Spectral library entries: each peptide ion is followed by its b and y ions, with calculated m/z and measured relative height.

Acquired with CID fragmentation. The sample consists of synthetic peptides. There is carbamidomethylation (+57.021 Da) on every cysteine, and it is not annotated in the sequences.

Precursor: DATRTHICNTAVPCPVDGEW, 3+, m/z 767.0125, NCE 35
288.119 (1) b3; 334.140 (1) y2; 391.161 (1) y3; 398.209 (1) b7++; 444.220 (1) b4; 478.224 (1) b8++;
506.188 (2) y4; 535.246 (1) b9++; 545.268 (1) b5; 585.770 (1) b10++; 605.257 (1) y5; 621.288 (15) b11++;
670.822 (100) b12++; 682.327 (1) b6; 702.309 (6) y6; 719.349 (2) b13++; 795.411 (1) b7; 799.364 (12) b14++;
847.891 (1) b15++; 862.340 (1) y7; 897.425 (10) b16++; 928.409 (1) y16++; 954.938 (3) b17++; 955.441 (4) b8;
959.393 (37) y8; 983.449 (2) b18++; 1006.459 (1) y17++; 1047.970 (23) b19++; 1056.983 (1) y18++; 1058.461 (4) y9;
1069.484 (1) b9; 1092.502 (1) y19++; 1129.498 (1) y10; 1170.532 (1) b10; 1230.546 (2) y11; 1241.569 (1) b11;
1340.638 (1) b12; 1344.589 (1) y12

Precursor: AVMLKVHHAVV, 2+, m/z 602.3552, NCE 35
171.113 (1) b2; 217.155 (2) y2; 272.170 (1) b5++; 288.192 (1) y3; 302.153 (6) b3; 331.193 (1) y6++;
390.233 (1) b7++; 395.240 (1) y7++; 415.237 (3) b4; 425.251 (5) y4; 451.782 (2) y8++; 458.763 (15) b8++;
494.281 (34) b9++; 517.302 (14) y9++; 543.816 (100) b10++; 562.310 (5) y5; 566.837 (3) y10++; 642.401 (3) b6;
661.378 (5) y6; 779.460 (10) b7; 789.473 (8) y7; 902.557 (4) y8; 916.519 (7) b8; 987.556 (2) b9;
1033.598 (3) y9; 1086.624 (1) b10

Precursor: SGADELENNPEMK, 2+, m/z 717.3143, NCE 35
216.098 (2) b3; 278.153 (16) y2; 331.125 (13) b4; 407.196 (4) y3; 431.192 (1) y7++; 460.167 (14) b5;
504.249 (100) y4; 552.255 (2) y9++; 573.251 (26) b6; 609.769 (6) y10++; 618.292 (38) y5; 645.288 (8) y11++;
702.294 (25) b7; 732.334 (56) y6; 816.337 (8) b8; 861.377 (85) y7; 930.380 (30) b9; 974.461 (54) y8;
1027.433 (2) b10; 1103.504 (19) y9; 1156.475 (12) b11; 1218.531 (8) y10; 1287.516 (17) b12; 1289.568 (4) y11

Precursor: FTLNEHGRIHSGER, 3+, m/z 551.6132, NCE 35
175.119 (2) y1; 181.095 (1) y3++; 249.123 (7) b2; 293.141 (1) y5++; 304.162 (1) y2; 349.683 (1) y6++;
361.183 (2) y3; 362.207 (1) b3; 371.680 (1) b6++; 400.190 (1) b7++; 427.733 (3) y7++; 448.215 (9) y4;
456.244 (20) y8++; 476.250 (2) b4; 478.241 (6) b8++; 524.773 (27) y9++; 534.783 (7) b9++; 585.274 (4) y5;
589.295 (21) y10++; 603.312 (6) b10++; 605.293 (3) b5; 646.316 (53) y11++; 646.828 (53) b11++; 675.339 (1) b12++;
698.358 (3) y6; 702.858 (100) y12++; 739.860 (9) b13++; 742.352 (4) b6; 753.382 (25) y13++; 799.373 (1) b7;
854.459 (1) y7; 911.481 (1) y8; 955.474 (1) b8; 1068.558 (1) b9

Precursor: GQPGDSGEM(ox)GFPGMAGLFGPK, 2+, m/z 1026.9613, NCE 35
301.187 (1) y3; 340.162 (1) b4; 448.255 (1) y4; 455.188 (1) b5; 542.221 (1) b6; 561.294 (1) y11++;
561.340 (1) y5; 599.242 (1) b7; 618.361 (1) y6; 663.323 (1) y13++; 689.398 (2) y7; 728.285 (1) b8;
756.355 (1) y15++; 799.871 (1) y16++; 820.439 (1) y8; 857.384 (1) y17++; 875.320 (1) b9; 877.460 (1) y9;
885.895 (1) y18++; 932.341 (1) b10; 934.421 (100) y19++; 974.513 (20) y10; 998.451 (1) y20++; 1079.410 (8) b11;
1121.581 (1) y11; 1176.463 (1) b12; 1178.603 (3) y12; 1233.484 (1) b13; 1325.638 (2) y13; 1364.525 (1) b14;
1435.562 (1) b15; 1454.681 (1) y14; 1492.583 (1) b16; 1511.702 (2) y15; 1598.734 (2) y16; 1605.667 (1) b17;
1713.761 (1) y17; 1752.736 (1) b18; 1770.783 (1) y18; 1809.757 (1) b19; 1867.835 (1) y19; 1906.810 (1) b20